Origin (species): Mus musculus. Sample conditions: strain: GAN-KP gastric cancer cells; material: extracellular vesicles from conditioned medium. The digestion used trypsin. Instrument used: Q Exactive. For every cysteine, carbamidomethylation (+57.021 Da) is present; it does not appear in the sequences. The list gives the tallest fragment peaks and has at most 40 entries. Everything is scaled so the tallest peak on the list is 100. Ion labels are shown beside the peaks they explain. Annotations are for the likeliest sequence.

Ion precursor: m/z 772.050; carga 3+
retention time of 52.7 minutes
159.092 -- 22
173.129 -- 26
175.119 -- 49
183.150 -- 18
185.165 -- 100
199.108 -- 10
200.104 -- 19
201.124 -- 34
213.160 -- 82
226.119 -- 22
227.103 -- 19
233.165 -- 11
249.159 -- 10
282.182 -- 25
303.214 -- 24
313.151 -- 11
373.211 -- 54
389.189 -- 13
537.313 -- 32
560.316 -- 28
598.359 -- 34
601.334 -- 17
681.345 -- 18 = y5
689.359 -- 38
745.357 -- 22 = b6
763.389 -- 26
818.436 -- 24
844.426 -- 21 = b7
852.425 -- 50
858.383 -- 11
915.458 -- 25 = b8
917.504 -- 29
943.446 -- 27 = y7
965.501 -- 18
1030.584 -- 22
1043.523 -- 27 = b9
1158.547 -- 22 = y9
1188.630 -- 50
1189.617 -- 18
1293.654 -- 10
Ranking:
  KEVMQEVAQLSQFDEELYK, probability 0.90
PTMs: none | Chemical formula: C102H160N24O35S | Theoretical neutral mass: 2313.1199 Da | Backbone bonds with an ion: 7 of 18 | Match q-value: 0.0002 | Source protein: Serine--tRNA ligase, cytoplasmic (Sars1, P26638) | Species: Mus musculus | Measured neutral mass: 2313.128 Da | Order not shown by the fragments: K1-E6, S11-Q12, F13-D14, E15-K19